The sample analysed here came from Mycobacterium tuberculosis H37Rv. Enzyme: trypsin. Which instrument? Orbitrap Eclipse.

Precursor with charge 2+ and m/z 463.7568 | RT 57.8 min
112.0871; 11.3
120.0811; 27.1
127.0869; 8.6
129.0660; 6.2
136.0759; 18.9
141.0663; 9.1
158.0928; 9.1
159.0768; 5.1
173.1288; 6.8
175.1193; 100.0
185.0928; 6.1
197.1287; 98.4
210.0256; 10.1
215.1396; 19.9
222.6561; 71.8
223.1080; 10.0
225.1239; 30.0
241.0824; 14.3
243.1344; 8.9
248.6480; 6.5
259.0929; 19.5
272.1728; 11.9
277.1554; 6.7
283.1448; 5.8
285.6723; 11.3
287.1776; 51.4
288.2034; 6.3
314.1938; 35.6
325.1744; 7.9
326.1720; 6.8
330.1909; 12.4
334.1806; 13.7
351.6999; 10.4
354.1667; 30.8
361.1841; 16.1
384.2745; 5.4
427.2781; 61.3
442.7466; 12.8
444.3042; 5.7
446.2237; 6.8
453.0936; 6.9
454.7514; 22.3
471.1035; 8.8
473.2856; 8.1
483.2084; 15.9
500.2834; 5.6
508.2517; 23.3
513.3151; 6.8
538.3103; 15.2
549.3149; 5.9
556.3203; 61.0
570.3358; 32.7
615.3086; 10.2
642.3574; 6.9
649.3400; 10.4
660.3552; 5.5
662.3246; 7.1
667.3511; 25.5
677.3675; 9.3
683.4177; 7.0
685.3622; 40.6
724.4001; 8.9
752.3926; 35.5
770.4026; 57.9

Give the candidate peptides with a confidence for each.
(-17.03)-QLEELRR [firm]

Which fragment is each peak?
ion	m/z
y1	175.1193
a2	197.1287
y3-17	427.2781
y4-17	556.3203
y4^2	287.1776
y5-17	685.3622
y2-17	314.1938
b6	752.3926
b3	354.1667
b2	225.1239
p-18^2	454.7514
internal LE-28	215.1396
internal EE	259.0929
b4	483.2084
internal EE-18	241.0824
immonium R-17	112.0871
y5^2	351.6999
y1-17	158.0928
a6	724.4001
internal LE	243.1344
a3	326.1720
y3	444.3042

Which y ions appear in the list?
y1, y3, y4 and y5.

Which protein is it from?
Ketol-acid reductoisomerase (NADP(+)) (ilvC, P9WKJ7), residues 302 to 308.

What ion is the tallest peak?
The peak at m/z 175.1193 belongs to y1, i.e. the last residue (R), charge 1+.

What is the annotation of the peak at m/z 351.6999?
The signal at m/z 351.6999 is annotated y5^2: the last 5 residues (EELRR), charge 2+.